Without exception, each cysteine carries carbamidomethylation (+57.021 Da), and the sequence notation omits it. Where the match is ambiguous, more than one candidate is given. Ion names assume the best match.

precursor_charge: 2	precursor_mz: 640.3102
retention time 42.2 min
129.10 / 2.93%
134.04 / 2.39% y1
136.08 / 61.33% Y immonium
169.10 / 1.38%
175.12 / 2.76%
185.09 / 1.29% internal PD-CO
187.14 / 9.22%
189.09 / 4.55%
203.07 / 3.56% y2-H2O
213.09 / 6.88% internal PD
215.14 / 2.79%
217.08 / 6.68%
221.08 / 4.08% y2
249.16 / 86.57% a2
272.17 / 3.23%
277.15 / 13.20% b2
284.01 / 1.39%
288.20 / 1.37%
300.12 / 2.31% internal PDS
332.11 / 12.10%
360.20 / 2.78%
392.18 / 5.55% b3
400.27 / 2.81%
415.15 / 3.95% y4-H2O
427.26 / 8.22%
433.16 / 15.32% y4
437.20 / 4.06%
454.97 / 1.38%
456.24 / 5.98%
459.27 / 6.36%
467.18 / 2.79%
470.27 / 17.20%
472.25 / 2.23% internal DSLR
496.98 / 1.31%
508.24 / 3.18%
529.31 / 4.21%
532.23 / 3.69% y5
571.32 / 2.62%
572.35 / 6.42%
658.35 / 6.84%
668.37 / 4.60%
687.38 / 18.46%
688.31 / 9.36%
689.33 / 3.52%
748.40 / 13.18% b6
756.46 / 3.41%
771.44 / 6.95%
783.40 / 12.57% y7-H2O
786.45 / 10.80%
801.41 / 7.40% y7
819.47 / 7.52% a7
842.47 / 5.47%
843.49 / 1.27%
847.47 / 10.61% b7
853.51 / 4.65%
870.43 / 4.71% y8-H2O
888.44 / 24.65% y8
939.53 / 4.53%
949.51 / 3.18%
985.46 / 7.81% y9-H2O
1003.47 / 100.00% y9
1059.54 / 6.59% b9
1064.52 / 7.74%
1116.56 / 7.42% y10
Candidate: YIDSLRVPDSD (confidence 99%)
Modifications: none
Molecular formula: C55H86N14O21
Precursor mass error: -2.6 ppm
Bonds covered: 8 of 10
From protein: Melanoma-associated antigen E1 (MAGEE1, Q9HCI5)
Position in protein: 883-893
Species: Homo sapiens

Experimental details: In terms of species, the sample is from Homo sapiens. Fragmented by HCD.